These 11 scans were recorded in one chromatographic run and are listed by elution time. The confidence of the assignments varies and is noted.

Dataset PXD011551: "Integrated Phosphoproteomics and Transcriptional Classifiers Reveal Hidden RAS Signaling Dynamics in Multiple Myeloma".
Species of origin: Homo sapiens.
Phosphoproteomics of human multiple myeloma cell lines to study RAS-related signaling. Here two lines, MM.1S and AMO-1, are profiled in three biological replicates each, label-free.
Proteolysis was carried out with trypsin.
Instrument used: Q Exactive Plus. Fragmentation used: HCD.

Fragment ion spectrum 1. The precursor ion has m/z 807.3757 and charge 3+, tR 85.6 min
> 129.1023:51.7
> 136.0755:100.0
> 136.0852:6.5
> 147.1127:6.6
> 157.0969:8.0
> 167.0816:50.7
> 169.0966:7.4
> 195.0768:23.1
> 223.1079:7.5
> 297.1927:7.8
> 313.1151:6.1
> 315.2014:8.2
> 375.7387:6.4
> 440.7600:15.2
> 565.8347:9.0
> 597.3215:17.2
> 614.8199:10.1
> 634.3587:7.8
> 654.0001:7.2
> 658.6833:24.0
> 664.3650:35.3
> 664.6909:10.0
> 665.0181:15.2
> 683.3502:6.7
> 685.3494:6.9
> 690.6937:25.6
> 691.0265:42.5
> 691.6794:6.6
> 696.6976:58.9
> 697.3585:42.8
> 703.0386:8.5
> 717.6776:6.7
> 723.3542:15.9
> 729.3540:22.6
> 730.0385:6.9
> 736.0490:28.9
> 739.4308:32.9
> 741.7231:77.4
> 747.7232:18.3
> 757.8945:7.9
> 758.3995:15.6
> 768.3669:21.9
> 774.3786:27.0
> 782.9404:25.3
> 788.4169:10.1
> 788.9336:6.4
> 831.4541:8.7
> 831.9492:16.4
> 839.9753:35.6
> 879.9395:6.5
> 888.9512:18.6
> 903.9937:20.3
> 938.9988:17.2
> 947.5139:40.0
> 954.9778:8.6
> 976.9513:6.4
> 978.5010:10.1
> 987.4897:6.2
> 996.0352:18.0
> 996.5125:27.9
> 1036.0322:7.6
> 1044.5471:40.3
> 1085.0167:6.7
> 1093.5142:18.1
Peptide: YS[Phospho]PSQNSPIHHIPSRRS[Phospho]PAK picked at isotope +1 (70%) / YS[Phospho]PSQNSPIHHIPS[Phospho]RRSPAK picked at isotope +1 (20%)
The fragments leave the site open.
Peak labels (first sequence): 129.1023: y1-18 | 136.0755: immonium Y | 147.1127: y1 | 297.1927: y3-18 | 315.2014: y3 | 440.7600: y8-98(2+) | 565.8347: y10-98(2+) | 614.8199: y10(2+) | 634.3587: y11-98(2+) | 683.3502: y11(2+) | 739.4308: y13-98(2+) | 774.3786: precursor-98(3+) | 782.9404: y14-98(2+) | 788.4169: y13(2+) | 831.9492: y14(2+) | 839.9753: y15-98(2+) | 879.9395: y15-18(2+) | 888.9512: y15(2+) | 903.9937: y16-98(2+) | 947.5139: y17-98(2+) | 978.5010: y8 | 987.4897: y17-18(2+) | 996.0352: y18-98(2+) | 996.5125: y17(2+) | 1036.0322: y18-18(2+) | 1093.5142: b10-98

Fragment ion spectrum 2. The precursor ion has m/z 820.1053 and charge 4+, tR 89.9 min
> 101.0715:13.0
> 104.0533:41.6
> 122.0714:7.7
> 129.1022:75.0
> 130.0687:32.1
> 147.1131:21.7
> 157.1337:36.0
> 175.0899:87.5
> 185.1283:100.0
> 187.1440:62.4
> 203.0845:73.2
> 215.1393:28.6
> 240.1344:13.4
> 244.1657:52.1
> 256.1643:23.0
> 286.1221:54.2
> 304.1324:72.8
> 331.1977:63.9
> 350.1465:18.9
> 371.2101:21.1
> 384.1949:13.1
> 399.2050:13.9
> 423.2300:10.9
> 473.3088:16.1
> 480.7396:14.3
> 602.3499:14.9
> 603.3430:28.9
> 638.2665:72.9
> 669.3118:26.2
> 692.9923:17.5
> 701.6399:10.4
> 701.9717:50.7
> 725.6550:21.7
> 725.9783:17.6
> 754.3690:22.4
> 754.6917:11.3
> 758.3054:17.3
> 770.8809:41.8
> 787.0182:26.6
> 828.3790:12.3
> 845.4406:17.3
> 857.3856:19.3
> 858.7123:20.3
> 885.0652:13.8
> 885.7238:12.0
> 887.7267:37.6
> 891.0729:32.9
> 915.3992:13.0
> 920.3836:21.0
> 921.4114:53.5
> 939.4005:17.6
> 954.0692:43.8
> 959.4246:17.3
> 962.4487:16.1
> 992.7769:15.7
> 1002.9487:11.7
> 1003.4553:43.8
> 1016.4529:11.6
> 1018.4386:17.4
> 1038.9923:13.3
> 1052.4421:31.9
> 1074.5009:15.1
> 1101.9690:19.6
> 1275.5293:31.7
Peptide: MATLTSGGEKPNKDLES[Phospho]C[Carbamidomethyl]SDDDNQGSKSPK picked at isotope +1 (40%) / MATLTSGGEKPNKDLESC[Carbamidomethyl]S[Phospho]DDDNQGSKSPK picked at isotope +1 (30%) / MATLTS[Phospho]GGEKPNKDLESC[Carbamidomethyl]SDDDNQGSKSPK picked at isotope +1 (15%)
The fragments leave the site open.
Peak labels (first sequence): 101.0715: immonium Q | 104.0533: immonium M | 129.1022: y1-18 | 147.1131: y1 | 175.0899: a2 | 203.0845: b2 | 244.1657: y2 | 286.1221: b3-18 | 304.1324: b3 | 331.1977: y3 | 399.2050: b4-18 | 423.2300: y8(2+) | 480.7396: y9(2+) | 603.3430: y6 | 845.4406: y8 | 920.3836: y25(3+) | 954.0692: y26(3+) | 1101.9690: y20-98(2+)

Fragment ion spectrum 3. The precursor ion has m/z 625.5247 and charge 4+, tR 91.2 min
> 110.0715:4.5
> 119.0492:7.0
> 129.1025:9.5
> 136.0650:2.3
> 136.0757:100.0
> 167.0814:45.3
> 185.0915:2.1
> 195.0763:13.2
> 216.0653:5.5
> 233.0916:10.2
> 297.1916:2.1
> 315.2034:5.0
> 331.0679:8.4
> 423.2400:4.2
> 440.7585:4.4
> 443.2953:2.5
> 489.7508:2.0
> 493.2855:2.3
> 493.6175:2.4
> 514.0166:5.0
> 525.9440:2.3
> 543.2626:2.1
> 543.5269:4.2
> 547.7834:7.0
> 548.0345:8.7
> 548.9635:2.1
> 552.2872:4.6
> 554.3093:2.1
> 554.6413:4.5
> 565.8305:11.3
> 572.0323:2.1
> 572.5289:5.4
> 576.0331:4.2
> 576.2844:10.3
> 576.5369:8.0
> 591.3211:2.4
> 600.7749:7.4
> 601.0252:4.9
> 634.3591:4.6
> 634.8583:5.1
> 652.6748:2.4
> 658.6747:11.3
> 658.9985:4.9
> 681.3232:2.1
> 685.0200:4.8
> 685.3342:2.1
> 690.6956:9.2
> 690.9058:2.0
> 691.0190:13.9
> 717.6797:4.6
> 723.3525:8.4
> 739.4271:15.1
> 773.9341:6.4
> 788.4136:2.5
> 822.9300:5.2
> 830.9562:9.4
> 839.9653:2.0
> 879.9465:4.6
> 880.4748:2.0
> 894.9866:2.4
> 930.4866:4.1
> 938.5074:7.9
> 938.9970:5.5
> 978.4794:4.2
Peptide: YS[Phospho]PSQNS[Phospho]PIHHIPSRRS[Phospho]PAK (70%) / YS[Phospho]PSQNS[Phospho]PIHHIPS[Phospho]RRSPAK (15%)
The fragments leave the site open.
Peak labels (first sequence): 110.0715: immonium H | 129.1025: y1-18 | 136.0757: immonium Y | 233.0916: b2-98 | 297.1916: y3-18 | 315.2034: y3 | 331.0679: b2 | 440.7585: y8-98(2+) | 489.7508: y8(2+) | 525.9440: y13(3+) | 565.8305: y10-98(2+) | 601.0252: precursor-98(4+) | 634.3591: y11-98(2+) | 634.8583: y11-98(2+)+i | 690.9058: y12-98(2+) | 739.4271: y13-98(2+) | 788.4136: y13(2+) | 822.9300: y14-98(2+) | 879.9465: y15-98(2+) | 978.4794: y8

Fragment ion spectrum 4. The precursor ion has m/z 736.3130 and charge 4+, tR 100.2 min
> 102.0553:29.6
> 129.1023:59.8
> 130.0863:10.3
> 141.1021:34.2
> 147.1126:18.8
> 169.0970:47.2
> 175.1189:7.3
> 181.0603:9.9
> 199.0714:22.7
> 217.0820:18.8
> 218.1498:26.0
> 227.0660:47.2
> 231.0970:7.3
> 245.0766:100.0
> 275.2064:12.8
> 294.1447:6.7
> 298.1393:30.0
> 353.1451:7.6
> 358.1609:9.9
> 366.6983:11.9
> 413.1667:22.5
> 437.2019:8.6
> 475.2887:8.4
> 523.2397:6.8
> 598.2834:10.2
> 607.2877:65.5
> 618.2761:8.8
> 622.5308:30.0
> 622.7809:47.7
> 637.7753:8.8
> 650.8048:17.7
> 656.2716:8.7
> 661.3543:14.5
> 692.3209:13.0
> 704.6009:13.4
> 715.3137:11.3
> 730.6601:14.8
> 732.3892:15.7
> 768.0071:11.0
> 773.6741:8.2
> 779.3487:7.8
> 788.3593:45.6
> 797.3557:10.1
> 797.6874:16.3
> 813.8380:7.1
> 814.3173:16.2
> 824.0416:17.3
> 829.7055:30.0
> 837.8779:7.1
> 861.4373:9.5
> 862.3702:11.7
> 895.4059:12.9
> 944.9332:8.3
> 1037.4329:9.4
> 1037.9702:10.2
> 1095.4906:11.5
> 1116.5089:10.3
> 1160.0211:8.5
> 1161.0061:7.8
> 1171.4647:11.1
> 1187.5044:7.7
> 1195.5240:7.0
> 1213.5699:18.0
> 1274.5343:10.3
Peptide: EDLPAEN[Deamidated]GETKTEESPAS[Phospho]DEAGEKEAK (90%)
Peak labels: 102.0553: a1 | 129.1023: y1-18 | 130.0863: y1-17 | 141.1021: internal PA-28 | 147.1126: y1 | 169.0970: internal PA | 217.0820: a2 | 218.1498: y2 | 227.0660: b2-18 | 231.0970: internal ET | 245.0766: b2 | 298.1393: internal PAE | 358.1609: b3 | 366.6983: y7(2+) | 413.1667: internal PAEN[Deamidated] | 437.2019: b4-18 | 475.2887: y4 | 523.2397: y10-98(2+) | 607.2877: y12-98(2+) | 650.8048: y13-98(2+) | 656.2716: y12(2+) | 661.3543: y6 | 732.3892: y7 | 861.4373: y8 | 862.3702: y24(3+) | 944.9332: y18-98(2+) | 1037.9702: y20-98(2+) | 1095.4906: y21-98(2+) | 1116.5089: y11-98 | 1160.0211: y22-98(2+) | 1195.5240: y23-98(2+) | 1213.5699: y12-98

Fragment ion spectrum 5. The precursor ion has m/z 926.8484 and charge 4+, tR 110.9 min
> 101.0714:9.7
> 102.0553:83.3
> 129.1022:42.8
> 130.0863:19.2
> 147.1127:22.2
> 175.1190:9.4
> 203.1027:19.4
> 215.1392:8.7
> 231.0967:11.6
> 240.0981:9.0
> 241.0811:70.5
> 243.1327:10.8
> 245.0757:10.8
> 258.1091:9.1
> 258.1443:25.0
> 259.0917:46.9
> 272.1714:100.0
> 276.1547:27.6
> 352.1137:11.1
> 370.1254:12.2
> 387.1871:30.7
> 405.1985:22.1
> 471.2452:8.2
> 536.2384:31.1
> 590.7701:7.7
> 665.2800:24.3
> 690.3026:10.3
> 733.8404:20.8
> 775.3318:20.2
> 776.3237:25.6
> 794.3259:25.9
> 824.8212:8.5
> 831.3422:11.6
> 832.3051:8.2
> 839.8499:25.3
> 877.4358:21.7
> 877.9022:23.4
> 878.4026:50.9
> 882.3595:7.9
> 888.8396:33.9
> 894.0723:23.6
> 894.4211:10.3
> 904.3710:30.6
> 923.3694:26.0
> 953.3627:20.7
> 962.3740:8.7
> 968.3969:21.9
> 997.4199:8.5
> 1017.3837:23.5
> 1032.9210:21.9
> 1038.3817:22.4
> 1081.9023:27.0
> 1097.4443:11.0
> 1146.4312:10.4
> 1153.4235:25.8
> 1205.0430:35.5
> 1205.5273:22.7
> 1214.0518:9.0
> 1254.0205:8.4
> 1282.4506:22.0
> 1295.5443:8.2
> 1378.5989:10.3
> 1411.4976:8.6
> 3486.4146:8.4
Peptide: LEGTEHRQDNDT[Phospho]GNEEQEEEEDDEEEMEEK picked at isotope +2 (95%)
Peak labels: 101.0714: immonium Q | 102.0553: immonium E | 129.1022: y1-18 | 130.0863: y1-17 | 147.1127: y1 | 203.1027: y3(2+) | 215.1392: a2 | 231.0967: internal TE | 240.0981: internal EQ-18 | 241.0811: internal EE-18 | 243.1327: b2 | 245.0757: internal ED | 258.1091: internal EQ | 258.1443: y2-18 | 259.0917: internal EE | 276.1547: y2 | 387.1871: y3-18 | 405.1985: y3 | 536.2384: y4 | 590.7701: b10(2+) | 665.2800: y5 | 775.3318: b14-98(2+) | 776.3237: y6-18 | 794.3259: y6 | 839.8499: b15-98(2+) | 888.8396: b15(2+) | 904.3710: b16-98(2+) | 923.3694: y7 | 953.3627: b16(2+) | 968.3969: b17-98(2+) | 1017.3837: b17(2+) | 1032.9210: b18-98(2+) | 1038.3817: y8 | 1081.9023: b18(2+) | 1097.4443: b19-98(2+) | 1146.4312: b19(2+) | 1153.4235: y9 | 1282.4506: y10 | 1295.5443: b11 | 1378.5989: b12-98 | 1411.4976: y11

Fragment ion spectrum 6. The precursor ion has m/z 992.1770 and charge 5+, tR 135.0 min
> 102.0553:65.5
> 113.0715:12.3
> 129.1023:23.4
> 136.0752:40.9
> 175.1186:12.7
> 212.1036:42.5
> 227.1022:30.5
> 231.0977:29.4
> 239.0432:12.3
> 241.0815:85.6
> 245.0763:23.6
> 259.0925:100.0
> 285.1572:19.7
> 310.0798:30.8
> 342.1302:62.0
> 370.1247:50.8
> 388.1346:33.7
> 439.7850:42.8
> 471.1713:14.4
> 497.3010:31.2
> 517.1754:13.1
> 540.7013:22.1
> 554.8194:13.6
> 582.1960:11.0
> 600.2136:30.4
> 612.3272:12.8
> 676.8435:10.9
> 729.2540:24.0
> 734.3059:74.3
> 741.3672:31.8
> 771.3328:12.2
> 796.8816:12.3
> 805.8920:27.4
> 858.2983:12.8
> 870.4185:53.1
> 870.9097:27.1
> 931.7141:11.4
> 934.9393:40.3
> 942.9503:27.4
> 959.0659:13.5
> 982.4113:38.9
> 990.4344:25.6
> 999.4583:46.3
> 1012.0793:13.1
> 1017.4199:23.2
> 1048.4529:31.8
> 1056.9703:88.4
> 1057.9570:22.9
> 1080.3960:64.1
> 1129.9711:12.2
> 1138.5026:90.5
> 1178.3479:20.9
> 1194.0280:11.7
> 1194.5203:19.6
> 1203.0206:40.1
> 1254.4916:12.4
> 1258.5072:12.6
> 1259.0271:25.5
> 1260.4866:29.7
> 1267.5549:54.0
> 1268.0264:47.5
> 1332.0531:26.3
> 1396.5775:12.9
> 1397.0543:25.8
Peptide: S[Phospho]AAGS[Phospho]EKEEEPEDEEEEEEEEEYDEEEEEEDDDRPPKKPR picked at isotope +1 (99%)
Peak labels: 102.0553: immonium E | 136.0752: immonium Y | 175.1186: y1 | 212.1036: b3-98 | 227.1022: internal EP | 231.0977: internal EE-28 | 239.0432: b2 | 241.0815: internal EE-18 | 245.0763: internal ED | 259.0925: internal EE | 310.0798: b3 | 342.1302: internal PED | 370.1247: internal EEE-18 | 388.1346: internal EEE | 439.7850: y7(2+) | 471.1713: internal EPED | 497.3010: y8(2+) | 517.1754: internal EEEE | 540.7013: b10-98(2+) | 554.8194: y9(2+) | 600.2136: internal PEDEE | 612.3272: y10(2+) | 676.8435: y11(2+) | 729.2540: internal PEDEEE | 741.3672: y12(2+) | 796.8816: y13-18(2+) | 805.8920: y13(2+) | 870.4185: y14(2+) | 934.9393: y15(2+) | 990.4344: y16-18(2+) | 999.4583: y16(2+) | 1017.4199: y24(3+) | 1048.4529: y17-17(2+) | 1056.9703: y17(2+) | 1080.3960: b10-98 | 1129.9711: y18-17(2+) | 1138.5026: y18(2+) | 1178.3479: b10 | 1194.0280: y19-18(2+) | 1194.5203: y19-17(2+) | 1203.0206: y19(2+) | 1259.0271: y20-17(2+) | 1267.5549: y20(2+) | 1332.0531: y21(2+) | 1396.5775: y22(2+)

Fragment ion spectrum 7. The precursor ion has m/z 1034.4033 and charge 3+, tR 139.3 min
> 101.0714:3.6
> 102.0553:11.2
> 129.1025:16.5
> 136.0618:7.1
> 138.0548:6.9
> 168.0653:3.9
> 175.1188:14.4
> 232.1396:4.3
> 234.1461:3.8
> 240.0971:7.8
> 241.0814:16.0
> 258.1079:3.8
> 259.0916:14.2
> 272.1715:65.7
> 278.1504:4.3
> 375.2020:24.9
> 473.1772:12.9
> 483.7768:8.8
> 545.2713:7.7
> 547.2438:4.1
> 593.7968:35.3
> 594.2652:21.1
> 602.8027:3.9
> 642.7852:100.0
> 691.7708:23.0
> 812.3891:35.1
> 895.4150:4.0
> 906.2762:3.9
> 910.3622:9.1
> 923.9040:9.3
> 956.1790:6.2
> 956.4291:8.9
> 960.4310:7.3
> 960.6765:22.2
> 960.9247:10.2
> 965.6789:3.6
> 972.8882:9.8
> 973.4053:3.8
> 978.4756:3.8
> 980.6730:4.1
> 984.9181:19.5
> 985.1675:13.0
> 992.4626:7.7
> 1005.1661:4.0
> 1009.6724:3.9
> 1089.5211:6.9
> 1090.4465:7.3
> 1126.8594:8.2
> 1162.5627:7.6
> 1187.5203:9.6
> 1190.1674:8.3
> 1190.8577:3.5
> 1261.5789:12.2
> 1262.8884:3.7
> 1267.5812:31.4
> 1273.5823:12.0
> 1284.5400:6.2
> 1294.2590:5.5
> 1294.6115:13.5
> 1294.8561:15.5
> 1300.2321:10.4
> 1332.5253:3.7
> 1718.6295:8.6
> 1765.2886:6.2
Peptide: KWENEEEEEEEEQPPPT[Phospho]PVS[Phospho]GEEGR picked at isotope +1 (75%) / KWENEEEEEEEEQ[Deamidated]PPPT[Phospho]PVS[Phospho]GEEGR (10%)
The 1 Da shift has two readings: isotope or deamidation.
Peak labels (first sequence): 101.0714: immonium Q | 102.0553: immonium E | 175.1188: y1 | 232.1396: y2 | 473.1772: internal PPPT[Phospho] | 547.2438: y5 | 642.7852: y12-98(2+) | 691.7708: y12(2+) | 812.3891: y8-98 | 910.3622: y8 | 1090.4465: y10-98 | 1332.5253: b10

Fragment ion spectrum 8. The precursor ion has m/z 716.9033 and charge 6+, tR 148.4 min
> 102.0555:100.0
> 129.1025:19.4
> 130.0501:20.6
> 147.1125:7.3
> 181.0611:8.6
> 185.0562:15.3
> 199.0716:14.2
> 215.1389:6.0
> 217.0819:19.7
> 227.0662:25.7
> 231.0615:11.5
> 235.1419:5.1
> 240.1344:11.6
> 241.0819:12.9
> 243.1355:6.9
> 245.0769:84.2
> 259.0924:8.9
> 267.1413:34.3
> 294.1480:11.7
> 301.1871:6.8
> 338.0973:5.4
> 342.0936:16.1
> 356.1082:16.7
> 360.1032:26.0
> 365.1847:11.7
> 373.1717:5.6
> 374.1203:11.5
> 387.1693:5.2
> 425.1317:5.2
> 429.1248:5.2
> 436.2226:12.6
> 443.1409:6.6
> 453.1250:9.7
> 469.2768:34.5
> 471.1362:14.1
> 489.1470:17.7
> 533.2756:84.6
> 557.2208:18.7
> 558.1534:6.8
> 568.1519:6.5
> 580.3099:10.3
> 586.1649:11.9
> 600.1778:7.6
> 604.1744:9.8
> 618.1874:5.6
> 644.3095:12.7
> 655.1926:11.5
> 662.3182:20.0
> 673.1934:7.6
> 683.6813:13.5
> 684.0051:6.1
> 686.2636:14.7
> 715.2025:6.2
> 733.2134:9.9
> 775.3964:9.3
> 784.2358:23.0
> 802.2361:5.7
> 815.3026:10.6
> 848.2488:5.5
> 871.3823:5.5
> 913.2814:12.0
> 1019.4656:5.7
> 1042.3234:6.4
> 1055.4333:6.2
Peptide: KEDS[Phospho]DEEEDDDS[Phospho]EEDEEDDEDEDEDEDEIEPAAM[Oxidation]K picked at isotope +1 (90%)
Peak labels: 102.0555: immonium E | 129.1025: y1-18 | 147.1125: y1 | 235.1419: y5-64(2+) | 240.1344: b2-18 | 267.1413: y5(2+) | 294.1480: y2 | 301.1871: y3-64 | 342.0936: internal EDD-18 | 356.1082: internal DEE-18 | 360.1032: internal EDD | 365.1847: y3 | 373.1717: b3 | 374.1203: internal DEE | 387.1693: internal PAAM[Oxidation] | 436.2226: y4 | 469.2768: y5-64 | 489.1470: internal EEDD | 533.2756: y5 | 557.2208: b5-98 | 644.3095: y6-18 | 655.1926: b5 | 662.3182: y6 | 686.2636: b6-98 | 775.3964: y7 | 784.2358: b6 | 815.3026: b7-98 | 913.2814: b7 | 1019.4656: y9 | 1042.3234: b8

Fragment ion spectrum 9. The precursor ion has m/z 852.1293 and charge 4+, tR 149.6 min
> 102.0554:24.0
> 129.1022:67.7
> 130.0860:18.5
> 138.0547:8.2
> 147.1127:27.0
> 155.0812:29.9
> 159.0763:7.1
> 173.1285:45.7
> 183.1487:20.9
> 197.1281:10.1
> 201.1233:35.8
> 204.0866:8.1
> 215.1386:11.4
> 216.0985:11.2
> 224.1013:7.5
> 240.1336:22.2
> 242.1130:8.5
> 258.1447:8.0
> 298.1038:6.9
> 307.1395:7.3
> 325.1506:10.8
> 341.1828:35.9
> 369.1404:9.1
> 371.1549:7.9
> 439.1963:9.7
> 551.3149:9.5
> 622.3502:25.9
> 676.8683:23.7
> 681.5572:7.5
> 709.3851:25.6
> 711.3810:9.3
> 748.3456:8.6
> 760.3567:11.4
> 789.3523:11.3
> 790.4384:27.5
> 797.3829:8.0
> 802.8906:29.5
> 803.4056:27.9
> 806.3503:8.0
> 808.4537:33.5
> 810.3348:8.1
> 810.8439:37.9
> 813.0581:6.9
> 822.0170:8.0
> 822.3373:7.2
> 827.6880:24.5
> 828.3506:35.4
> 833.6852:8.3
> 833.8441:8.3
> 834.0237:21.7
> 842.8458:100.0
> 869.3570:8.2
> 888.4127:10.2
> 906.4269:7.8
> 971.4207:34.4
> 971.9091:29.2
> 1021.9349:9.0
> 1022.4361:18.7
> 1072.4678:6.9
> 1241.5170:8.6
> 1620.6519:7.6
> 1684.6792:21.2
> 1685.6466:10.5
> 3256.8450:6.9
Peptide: TVGT[Phospho]PIASVPGSTNTGTVPGSEKDSDSM[Oxidation]ETEEK picked at isotope +1 (80%) / TVGT[Phospho]PIASVPGSTN[Deamidated]TGTVPGSEKDSDSM[Oxidation]ETEEK (5%)
The 1 Da shift has two readings: isotope or deamidation.
Peak labels (first sequence): 102.0554: immonium E | 129.1022: y1-18 | 130.0860: y1-17 | 147.1127: y1 | 155.0812: internal PG | 159.0763: internal AS | 173.1285: a2 | 197.1281: internal VP | 201.1233: b2 | 216.0985: internal TN | 224.1013: internal PGS-18 | 240.1336: b3-18 | 242.1130: internal PGS | 258.1447: b3 | 341.1828: b4-98 | 371.1549: internal PGSE | 551.3149: b6-98 | 622.3502: b7-98 | 709.3851: b8-98 | 789.3523: b8-18 | 808.4537: b9-98 | 810.8439: y15-64(2+) | 833.6852: y24(3+) | 833.8441: y15-18(2+) | 834.0237: y24(3+)+i | 842.8458: y15(2+) | 869.3570: y7 | 888.4127: b9-18 | 906.4269: b9 | 971.4207: y18(2+) | 1021.9349: y19(2+) | 1022.4361: y19(2+)+i | 1241.5170: y24-17(2+) | 1684.6792: y15

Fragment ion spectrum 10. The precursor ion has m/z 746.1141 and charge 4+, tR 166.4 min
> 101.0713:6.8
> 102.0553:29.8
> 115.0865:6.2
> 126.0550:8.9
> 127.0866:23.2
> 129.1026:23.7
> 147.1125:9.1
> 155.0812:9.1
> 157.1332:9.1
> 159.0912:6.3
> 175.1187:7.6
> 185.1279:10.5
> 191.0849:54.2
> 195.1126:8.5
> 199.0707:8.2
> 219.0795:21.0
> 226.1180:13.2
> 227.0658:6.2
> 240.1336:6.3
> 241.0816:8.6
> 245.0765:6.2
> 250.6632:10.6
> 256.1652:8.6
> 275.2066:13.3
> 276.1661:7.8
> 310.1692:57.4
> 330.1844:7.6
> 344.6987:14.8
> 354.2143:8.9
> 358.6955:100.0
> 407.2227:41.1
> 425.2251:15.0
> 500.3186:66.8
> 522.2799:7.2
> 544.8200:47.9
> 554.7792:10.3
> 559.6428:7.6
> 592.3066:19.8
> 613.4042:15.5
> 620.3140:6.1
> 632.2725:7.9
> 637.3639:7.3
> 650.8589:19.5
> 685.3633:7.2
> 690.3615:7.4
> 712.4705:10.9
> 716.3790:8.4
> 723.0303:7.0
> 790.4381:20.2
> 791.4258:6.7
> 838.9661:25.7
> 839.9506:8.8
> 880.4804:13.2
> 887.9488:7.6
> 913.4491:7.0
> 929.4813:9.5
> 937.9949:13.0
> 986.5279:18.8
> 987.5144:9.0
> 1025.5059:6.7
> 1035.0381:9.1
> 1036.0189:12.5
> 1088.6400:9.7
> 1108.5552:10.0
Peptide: GPGGRPPPPPDT[Phospho]PPLS[Phospho]PDGPARLPAPGPR picked at isotope +1 (99%)
Peak labels: 127.0866: a2 | 155.0812: b2 | 175.1187: y1 | 195.1126: internal PP | 226.1180: internal GPA | 310.1692: b7(2+) | 354.2143: y7(2+) | 358.6955: b8(2+) | 407.2227: b9(2+) | 425.2251: b5 | 522.2799: b6 | 544.8200: y11(2+) | 554.7792: b12-98(2+) | 592.3066: y17(3+) | 650.8589: y13(2+) | 685.3633: y14-98(2+) | 716.3790: b8 | 790.4381: y16-98(2+) | 838.9661: y17-98(2+) | 887.9488: y17(2+) | 929.4813: y18-98(2+) | 1025.5059: b11 | 1088.6400: y11 | 1108.5552: b12-98

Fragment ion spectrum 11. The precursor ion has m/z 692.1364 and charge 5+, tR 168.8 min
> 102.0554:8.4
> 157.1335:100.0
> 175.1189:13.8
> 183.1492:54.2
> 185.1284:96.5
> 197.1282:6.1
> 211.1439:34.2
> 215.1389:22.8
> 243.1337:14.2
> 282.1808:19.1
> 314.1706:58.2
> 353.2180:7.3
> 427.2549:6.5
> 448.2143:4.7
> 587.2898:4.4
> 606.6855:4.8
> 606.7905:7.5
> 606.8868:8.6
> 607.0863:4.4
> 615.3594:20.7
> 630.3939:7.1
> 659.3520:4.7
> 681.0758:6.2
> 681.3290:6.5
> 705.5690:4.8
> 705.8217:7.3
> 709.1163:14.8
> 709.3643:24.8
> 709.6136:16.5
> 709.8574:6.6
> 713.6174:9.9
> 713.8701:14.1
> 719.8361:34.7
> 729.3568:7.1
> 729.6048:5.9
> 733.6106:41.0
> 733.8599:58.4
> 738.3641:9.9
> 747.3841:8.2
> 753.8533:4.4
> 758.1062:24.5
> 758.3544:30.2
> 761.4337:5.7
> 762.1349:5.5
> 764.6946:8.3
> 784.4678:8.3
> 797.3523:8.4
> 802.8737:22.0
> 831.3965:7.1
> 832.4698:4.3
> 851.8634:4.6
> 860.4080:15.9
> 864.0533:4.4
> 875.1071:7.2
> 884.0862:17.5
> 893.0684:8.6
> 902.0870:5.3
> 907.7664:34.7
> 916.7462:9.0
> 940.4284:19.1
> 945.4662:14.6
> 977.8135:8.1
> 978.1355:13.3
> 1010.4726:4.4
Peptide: ALELPLAASSIPRPRT[Phospho]PS[Phospho]PESHRSPAEGSER picked at isotope +1 (50%) / ALELPLAAS[Phospho]SIPRPRTPS[Phospho]PESHRSPAEGSER picked at isotope +1 (20%) / ALELPLAASS[Phospho]IPRPRTPS[Phospho]PESHRSPAEGSER picked at isotope +1 (15%)
The fragments leave the site open.
Peak labels (first sequence): 102.0554: immonium E | 157.1335: a2 | 175.1189: y1 | 185.1284: b2 | 282.1808: internal PLA | 314.1706: b3 | 353.2180: internal PLAA | 427.2549: b4 | 448.2143: y4 | 606.7905: y11(2+) | 719.8361: y13(2+) | 797.3523: y20(3+) | 802.8737: y15-98(2+) | 851.8634: y15(2+) | 864.0533: y22(3+) | 893.0684: y23(3+) | 916.7462: y24(3+) | 940.4284: y25(3+) | 1010.4726: y27(3+)